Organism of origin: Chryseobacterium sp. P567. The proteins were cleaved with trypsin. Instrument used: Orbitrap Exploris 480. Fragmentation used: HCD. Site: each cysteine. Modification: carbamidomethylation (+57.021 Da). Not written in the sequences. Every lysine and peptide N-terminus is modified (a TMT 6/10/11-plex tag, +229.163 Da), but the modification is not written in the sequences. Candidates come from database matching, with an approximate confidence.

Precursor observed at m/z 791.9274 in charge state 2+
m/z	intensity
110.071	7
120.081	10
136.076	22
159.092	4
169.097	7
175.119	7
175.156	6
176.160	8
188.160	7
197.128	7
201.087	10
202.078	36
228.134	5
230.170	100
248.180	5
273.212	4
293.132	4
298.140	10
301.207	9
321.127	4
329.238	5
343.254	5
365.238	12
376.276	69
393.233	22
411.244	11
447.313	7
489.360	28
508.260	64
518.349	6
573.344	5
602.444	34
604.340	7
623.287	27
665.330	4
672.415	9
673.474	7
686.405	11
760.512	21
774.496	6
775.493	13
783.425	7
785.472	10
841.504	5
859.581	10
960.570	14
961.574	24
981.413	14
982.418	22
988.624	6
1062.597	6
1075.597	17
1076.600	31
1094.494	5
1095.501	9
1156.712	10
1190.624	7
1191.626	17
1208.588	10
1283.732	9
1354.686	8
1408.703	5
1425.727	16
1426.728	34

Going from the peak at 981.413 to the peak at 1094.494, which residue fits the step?
Difference 113.081, in line with leucine or isoleucine (L/I) (residue mass 113.084).

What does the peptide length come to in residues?
Residues: 9.

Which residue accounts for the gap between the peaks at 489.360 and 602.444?
The spacing comes out at 113.084. That corresponds to leucine or isoleucine (L/I), residue mass 113.084.

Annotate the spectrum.
y1 +K at 376.276; y2 +I at 489.360; y3 +L at 602.444; y5 +GD at 774.496; y6 +W at 960.570; y7 +D at 1075.597; y8 +N(+0.98) at 1190.624; b1 +Y at 393.233; b2 +N(+0.98) at 508.260; b3 +D at 623.287; b6 +WGD at 981.413; b7 +L at 1094.494; a1 at 365.238; imm(Y) at 136.076; imm(W) at 159.092; intact tag at 230.170

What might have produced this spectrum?
YN(+0.98)DWGDLIK (confident, 99%)

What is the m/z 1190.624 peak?
The ion y8 gives the peak at m/z 1190.624; it corresponds to the last 8 residues (NDWGDLIK), charge 1+.

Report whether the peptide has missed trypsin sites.
No site was missed.

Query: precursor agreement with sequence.
The theoretical m/z is 791.9295, which gives an error of -2.7 ppm.

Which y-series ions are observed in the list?
y1, y2, y3, y5, y6, y7 and y8.